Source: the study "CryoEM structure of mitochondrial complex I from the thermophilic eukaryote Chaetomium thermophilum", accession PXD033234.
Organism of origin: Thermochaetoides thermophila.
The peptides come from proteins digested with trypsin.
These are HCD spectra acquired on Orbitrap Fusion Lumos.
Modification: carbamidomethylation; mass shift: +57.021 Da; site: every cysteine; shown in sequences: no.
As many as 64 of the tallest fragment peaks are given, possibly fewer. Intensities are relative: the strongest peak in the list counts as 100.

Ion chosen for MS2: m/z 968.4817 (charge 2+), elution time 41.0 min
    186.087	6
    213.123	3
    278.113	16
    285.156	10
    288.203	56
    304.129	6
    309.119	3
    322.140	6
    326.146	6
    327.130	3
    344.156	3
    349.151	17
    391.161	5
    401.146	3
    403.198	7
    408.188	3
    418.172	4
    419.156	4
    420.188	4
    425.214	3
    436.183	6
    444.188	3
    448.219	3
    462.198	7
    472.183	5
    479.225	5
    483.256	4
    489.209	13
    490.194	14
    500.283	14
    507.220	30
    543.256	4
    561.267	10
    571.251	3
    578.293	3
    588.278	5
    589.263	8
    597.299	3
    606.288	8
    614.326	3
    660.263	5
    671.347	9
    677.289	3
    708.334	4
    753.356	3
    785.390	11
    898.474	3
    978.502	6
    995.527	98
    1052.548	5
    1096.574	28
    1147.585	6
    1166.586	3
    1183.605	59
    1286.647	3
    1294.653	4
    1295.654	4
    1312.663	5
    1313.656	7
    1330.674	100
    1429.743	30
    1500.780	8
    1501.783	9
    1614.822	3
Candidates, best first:
#1 SAYNAVFSTPINGNPDLR - confident, 99%
PTMs: none
Elemental formula: C85H130N24O28
Error: +0.1 ppm
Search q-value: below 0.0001
Organism: Chaetomium thermophilum
Order not fixed by the main ion series: S1-Y3, P15-D16, L17-R18
Interpreted peaks:
186.087: internal-NA
278.113: internal-YN
285.156: internal-NAV
288.203: y2
304.129: b3-18
322.140: b3
327.130: internal-NPD
349.151: internal-AYN
408.188: a4
418.172: b4-18
419.156: b4-17
420.188: internal-AYNA
436.183: b4
448.219: internal-YNAV
479.225: a5
483.256: y4-17
489.209: b5-18
490.194: b5-17
500.283: y4
507.220: b5
578.293: a6
588.278: b6-18
589.263: b6-17
597.299: y5-17
606.288: b6
614.326: y5
671.347: y6
753.356: b7
785.390: y7
898.474: y8
978.502: y9-17
995.527: y9
1096.574: y10
1166.586: y11-17
1183.605: y11
1312.663: y12-18
1313.656: y12-17
1330.674: y12
1429.743: y13
1500.780: y14
1501.783: y14 13C
1614.822: y15